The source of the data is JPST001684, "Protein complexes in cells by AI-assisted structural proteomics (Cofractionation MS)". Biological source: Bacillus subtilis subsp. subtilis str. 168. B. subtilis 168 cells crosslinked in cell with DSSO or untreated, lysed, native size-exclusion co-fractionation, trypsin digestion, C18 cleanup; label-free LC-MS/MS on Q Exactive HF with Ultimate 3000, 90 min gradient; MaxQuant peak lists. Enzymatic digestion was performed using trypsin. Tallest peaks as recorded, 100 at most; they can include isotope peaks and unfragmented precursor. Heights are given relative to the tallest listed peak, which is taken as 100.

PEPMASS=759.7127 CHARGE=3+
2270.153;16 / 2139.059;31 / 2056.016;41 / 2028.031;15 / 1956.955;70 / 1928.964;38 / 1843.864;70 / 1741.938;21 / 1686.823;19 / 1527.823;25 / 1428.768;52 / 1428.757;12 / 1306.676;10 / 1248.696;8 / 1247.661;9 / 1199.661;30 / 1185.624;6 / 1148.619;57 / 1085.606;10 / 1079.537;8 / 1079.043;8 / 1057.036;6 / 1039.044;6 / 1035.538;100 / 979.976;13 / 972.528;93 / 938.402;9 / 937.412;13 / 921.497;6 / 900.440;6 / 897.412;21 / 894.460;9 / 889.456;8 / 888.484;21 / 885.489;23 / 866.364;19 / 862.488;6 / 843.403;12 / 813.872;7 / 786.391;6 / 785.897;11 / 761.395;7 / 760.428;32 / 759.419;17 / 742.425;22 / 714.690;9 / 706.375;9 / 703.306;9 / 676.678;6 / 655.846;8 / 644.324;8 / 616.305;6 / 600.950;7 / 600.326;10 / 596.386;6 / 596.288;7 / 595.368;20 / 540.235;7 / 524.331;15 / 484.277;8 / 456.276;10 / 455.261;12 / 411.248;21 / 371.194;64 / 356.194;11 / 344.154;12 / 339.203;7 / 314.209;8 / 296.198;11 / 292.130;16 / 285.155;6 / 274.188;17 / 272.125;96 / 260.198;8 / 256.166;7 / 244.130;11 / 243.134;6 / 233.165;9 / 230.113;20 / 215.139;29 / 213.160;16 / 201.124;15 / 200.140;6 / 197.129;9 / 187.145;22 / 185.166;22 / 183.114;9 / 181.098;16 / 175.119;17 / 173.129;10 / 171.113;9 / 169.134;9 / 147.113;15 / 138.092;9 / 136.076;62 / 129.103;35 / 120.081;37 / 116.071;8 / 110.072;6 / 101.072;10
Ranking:
  VAQGVPVPSFSSALAYYDSYR (very likely)
Modifications: none | Elemental formula: C105H153N25O32 | Monoisotopic mass: 2276.1113 Da | Mass error: +2.2 ppm | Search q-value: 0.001 | Organism: Bacillus subtilis | Precursor neutral mass: 2276.116 Da | Stretches of unproven order: V1-A2, Q3-G4, P6-V7, P8-L14, Y17-Y20
Assigned peaks: 175.119 y1, 703.306 y5, 866.364 y6, 937.412 y7, 813.872 y14++, 171.113 b2, 356.194 b4, 455.261 b5, 101.072 imm(Q), 120.081 imm(F), 136.076 imm(Y)